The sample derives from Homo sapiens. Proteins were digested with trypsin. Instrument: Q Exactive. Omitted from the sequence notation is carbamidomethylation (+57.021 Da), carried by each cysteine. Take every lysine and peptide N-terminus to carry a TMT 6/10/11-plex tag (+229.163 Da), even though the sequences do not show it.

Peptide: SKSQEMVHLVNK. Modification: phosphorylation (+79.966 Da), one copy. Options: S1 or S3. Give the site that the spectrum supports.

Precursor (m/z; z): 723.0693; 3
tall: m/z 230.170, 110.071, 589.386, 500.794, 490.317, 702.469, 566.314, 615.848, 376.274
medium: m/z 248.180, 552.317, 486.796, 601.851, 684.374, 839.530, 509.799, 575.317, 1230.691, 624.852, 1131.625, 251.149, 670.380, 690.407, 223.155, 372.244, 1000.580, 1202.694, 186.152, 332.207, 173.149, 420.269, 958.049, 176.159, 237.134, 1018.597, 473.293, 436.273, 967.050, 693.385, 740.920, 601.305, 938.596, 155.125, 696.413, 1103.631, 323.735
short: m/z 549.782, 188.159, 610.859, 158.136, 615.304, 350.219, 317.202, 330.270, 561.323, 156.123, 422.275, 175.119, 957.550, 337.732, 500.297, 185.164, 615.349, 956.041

The modification must be on S3, not on S1, to fit b1 at 317.202 and b2^2+ at 337.732. The residue carrying it is S3: SKS[+79.9663]QEMVHLVNK.

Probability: 95%
Alternative assignments: S[+79.9663]KSQEMVHLVNK (5%)
Explained peaks (top candidate): {"230.170": "intact tag", "110.071": "imm. H", "589.386": "y3", "500.794": "b5-98^2+", "490.317": "y2", "702.469": "y4", "566.314": "b6-98^2+", "615.848": "b7-98^2+", "376.274": "y1", "684.374": "b8-98^2+", "839.530": "y5", "1230.691": "b7-98", "1131.625": "b6-98", "251.149": "internal-HL", "690.407": "parent-98^3+", "223.155": "internal-HL-28", "372.244": "b3-98^2+", "1000.580": "b5-98", "420.269": "y5^2+", "237.134": "internal-VH", "473.293": "y2-17", "436.273": "b4-98^2+", "740.920": "b9-98^2+", "938.596": "y6", "549.782": "b5^2+", "615.304": "b6^2+", "350.219": "internal-VHL", "317.202": "b1", "337.732": "b2^2+"}